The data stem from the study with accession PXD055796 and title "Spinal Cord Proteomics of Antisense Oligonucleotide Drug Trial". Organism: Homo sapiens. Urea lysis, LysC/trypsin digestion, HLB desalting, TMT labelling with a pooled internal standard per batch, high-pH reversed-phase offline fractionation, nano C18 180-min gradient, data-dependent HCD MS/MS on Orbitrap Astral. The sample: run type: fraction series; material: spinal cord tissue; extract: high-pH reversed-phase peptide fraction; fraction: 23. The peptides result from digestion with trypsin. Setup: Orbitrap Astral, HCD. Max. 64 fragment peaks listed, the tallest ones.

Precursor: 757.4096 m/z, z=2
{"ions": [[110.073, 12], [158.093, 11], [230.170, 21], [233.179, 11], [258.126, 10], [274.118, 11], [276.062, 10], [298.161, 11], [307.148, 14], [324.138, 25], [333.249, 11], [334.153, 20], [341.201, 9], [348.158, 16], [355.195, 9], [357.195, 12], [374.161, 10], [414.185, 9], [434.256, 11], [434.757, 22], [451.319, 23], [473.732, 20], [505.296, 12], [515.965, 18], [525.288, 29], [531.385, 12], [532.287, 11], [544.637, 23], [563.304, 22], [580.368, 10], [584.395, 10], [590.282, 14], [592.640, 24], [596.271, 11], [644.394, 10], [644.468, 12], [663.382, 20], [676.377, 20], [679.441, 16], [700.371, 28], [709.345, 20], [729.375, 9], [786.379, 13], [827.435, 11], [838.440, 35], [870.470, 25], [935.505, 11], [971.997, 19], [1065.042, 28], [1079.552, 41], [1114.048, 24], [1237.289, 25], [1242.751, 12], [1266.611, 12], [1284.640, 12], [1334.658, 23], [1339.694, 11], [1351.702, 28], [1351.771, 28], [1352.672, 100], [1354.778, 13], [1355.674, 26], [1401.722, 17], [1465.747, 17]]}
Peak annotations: {"y6": 676.377, "b1": 434.256, "b2": 505.296, "b4": 838.440, "b5": 935.505, "b9": 1339.694, "y1-NH3": 158.093, "a3": 663.382}
Sequence: (tmtpro)-EAWFPASFVR - 90%
Modifications: a TMTpro tag on the N-terminus
Precursor error: -0.2 ppm
Intensity explained: 11%
Cleavages seen: 5 of 9
Measured neutral mass: 1512.805 Da